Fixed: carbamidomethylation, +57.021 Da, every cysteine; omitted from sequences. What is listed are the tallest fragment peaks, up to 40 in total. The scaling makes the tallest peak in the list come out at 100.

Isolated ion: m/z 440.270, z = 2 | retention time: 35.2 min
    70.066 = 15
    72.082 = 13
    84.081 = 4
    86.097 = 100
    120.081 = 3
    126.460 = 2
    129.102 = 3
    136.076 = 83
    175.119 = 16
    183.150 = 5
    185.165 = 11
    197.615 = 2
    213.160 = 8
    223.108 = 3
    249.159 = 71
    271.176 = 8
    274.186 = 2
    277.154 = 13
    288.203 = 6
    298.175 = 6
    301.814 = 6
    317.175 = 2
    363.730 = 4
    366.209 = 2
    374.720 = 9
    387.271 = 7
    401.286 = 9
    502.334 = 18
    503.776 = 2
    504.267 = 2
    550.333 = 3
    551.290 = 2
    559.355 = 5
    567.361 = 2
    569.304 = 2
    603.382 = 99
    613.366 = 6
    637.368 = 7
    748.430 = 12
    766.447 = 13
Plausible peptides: {"LYTTIIR": "very high"}
Formula: C41H70N10O11; Share of listed intensity explained: 78%; Cleavages seen: 6 of 6; Source protein: GST C-terminal domain-containing protein (SMACR_05712, A0A8S8ZVB8); Position in protein: 246-252; Taxon: Sordaria macrospora; Neutral mass: 878.525 Da; Order not fixed by the main ion series: none
Explained peaks:
175.119 → y1
288.203 → y2
401.286 → y3
502.334 → y4
603.382 → y5
766.447 → y6
277.154 → b2
271.176 → y2-NH3
748.430 → y6-H2O
374.720 → y6-H2O++
249.159 → a2
86.097 → imm L/I
136.076 → imm Y
Probable second peptide in the scan: KANAPSISYLVR/3 at m/z 440.25, with y2 274.186, y3 387.271, y4 550.333, b6 569.304, y5 637.368

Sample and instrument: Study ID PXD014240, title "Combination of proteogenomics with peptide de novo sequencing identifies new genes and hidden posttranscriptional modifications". The sample analysed here came from Sordaria macrospora. Conditions of this sample: strain: R19027 (wild type); genotype: wild type; genome: PRJNA391581; material: mycelium; time: 7 days; medium: BMM liquid medium; method: trypsin digestion, pH 8. Proteins were proteolysed with trypsin.